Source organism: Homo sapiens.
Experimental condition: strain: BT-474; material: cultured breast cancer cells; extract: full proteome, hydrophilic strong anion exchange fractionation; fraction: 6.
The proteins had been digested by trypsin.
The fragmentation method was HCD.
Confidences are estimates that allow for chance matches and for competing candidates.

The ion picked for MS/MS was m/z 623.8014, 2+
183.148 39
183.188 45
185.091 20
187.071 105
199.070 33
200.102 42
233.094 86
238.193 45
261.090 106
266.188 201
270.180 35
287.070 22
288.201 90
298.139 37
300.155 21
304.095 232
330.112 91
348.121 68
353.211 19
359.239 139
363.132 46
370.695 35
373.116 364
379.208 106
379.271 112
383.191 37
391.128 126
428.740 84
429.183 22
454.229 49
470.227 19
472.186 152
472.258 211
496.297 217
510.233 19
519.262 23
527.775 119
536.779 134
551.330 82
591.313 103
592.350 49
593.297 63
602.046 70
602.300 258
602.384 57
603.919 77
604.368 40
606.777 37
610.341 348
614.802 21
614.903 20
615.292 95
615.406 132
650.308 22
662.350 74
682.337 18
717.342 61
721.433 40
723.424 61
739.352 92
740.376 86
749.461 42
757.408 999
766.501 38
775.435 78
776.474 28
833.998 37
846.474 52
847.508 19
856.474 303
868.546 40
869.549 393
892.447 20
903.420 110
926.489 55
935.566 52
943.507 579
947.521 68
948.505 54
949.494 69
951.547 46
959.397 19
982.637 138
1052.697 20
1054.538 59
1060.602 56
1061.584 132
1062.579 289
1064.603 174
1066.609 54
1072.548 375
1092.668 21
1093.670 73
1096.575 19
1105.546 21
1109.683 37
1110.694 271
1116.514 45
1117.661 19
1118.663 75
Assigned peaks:
y2+ 288.201
y3+ 359.239
y4+ 496.297
y5+ 610.341
y6+ 757.408
y6++ 379.208
y7+ 856.474
y7++ 428.740
y8+ 943.507
y8++ 472.258
y9+ 1072.548
y9++ 536.779
b2+ 304.095
b3+ 391.128
b8+ 959.397
y6-NH3+ 740.376
y6-NH3++ 370.695
y8-NH3+ 926.489
y9-H2O+ 1054.538
y9-H2O++ 527.775
b3-H2O+ 373.116
b4-H2O+ 472.186
a3+ 363.132
prec-H2O++ 614.802
prec-NH3++ 615.292
Candidate sequences:
1. (carb)-MESVFNHAIR	high
Modifications: carbamylation on the N-terminus | Theoretical neutral mass: 1245.5924 Da | Bond coverage: 8 of 9 | From protein: Cytoplasmic FMR1-interacting protein 1 (CYFIP1, Q7L576) | Position in protein: 468-477 | Species: Homo sapiens | Observed mass: 1245.588 Da | Residues the ladder does not order: I9-R10